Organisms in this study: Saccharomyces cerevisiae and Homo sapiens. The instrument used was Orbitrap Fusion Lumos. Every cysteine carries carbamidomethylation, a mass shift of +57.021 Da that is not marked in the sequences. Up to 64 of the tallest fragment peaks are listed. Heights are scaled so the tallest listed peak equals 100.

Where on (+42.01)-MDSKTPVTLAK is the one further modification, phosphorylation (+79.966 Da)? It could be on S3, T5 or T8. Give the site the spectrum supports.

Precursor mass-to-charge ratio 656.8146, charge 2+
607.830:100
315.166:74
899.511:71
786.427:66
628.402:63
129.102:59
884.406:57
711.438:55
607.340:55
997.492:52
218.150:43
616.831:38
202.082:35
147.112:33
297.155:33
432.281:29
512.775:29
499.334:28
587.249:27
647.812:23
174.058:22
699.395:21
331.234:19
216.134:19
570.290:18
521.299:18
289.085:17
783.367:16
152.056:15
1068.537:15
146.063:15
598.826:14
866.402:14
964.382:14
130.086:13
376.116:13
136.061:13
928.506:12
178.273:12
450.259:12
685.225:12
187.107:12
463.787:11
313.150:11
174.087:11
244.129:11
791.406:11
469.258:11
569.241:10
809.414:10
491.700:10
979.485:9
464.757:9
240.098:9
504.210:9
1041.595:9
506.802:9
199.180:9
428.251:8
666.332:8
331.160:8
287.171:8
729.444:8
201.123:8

b3 at 376.116, y8^2+ at 469.258 and y7 at 809.414 can be explained by T5 but not by S3. The observation of y4 at 432.281, y6 at 628.402 and b5 at 685.225 is consistent with T5 and inconsistent with T8. The location is T5: (+42.01)-MDSKT(+79.97)PVTLAK.

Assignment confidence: near certain, 99%
What each peak is: 147.112 [y1], 218.150 [y2], 331.234 [y3], 432.281 [y4], 628.402 [y6], 809.414 [y7], 469.258 [y8^2+], 512.775 [y9^2+], 570.290 [y10^2+], 174.058 [b1], 289.085 [b2], 376.116 [b3], 504.210 [b4], 685.225 [b5], 491.700 [b8^2+], 129.102 [y1-H2O], 130.086 [y1-NH3], 201.123 [y2-NH3], 711.438 [y7-H3PO4], 791.406 [y7-H2O], 463.787 [y9-H3PO4^2+], 1041.595 [y10-H3PO4], 521.299 [y10-H3PO4^2+], 587.249 [b5-H3PO4], 783.367 [b7-H3PO4], 964.382 [b8-H2O], 997.492 [b9-H3PO4], 1068.537 [b10-H3PO4], 146.063 [a1], 607.830 [parent-H3PO4^2+], 647.812 [parent-H2O^2+], 216.134 [internal SK], 313.150 [internal DSK-H2O], 331.160 [internal DSK]